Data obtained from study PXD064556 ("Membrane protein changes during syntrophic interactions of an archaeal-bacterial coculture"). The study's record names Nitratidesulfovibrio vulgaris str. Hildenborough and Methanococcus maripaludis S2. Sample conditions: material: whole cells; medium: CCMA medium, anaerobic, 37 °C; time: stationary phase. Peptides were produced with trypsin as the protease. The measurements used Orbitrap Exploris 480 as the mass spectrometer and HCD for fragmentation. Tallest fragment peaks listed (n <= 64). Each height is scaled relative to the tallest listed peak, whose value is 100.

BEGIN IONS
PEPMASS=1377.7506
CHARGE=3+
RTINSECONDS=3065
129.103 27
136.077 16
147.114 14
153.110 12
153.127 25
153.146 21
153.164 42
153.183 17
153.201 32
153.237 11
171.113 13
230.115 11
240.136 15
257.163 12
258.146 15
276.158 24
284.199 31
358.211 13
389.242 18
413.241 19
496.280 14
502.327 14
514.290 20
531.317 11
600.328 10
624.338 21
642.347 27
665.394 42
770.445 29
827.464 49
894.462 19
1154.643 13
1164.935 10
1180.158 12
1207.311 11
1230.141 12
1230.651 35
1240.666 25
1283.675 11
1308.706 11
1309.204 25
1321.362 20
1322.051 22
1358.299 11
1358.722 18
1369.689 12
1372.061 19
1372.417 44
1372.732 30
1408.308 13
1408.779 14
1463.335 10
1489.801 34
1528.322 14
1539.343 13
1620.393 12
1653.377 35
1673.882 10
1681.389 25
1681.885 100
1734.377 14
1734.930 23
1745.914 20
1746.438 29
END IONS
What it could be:
1) AVLETQKGPMVYVVGSDMVANLRPVVVAEALGGDYLIEK (90%)
Bonds covered: 16 of 38; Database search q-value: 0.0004; Protein match: Efflux transporter, RND family, MFP subunit (DVU_0060, Q72G03); Observed mass: 4130.230 Da; Stretches of unproven order: A1-V2, P9-V11, Y12-V14, G15-R23, P24-L31, G32-D34
Matched peaks:
y1-H2O+	129.103
immonium Y	136.077
y1+	147.114
b2+	171.113
y2-H2O+	258.146
y2+	276.158
b3+	284.199
int TQK	358.211
y3+	389.242
b4+	413.241
b5-H2O+	496.280
y4+	502.327
b5+	514.290
b6-H2O+	624.338
b6+	642.347
y5+	665.394
b7+	770.445
b8+	827.464
y8+	894.462
b11+	1154.643
b23++	1230.141
y25++	1308.706
y25++ isotope	1309.204
prec-NH3+++	1372.061
y32++	1681.389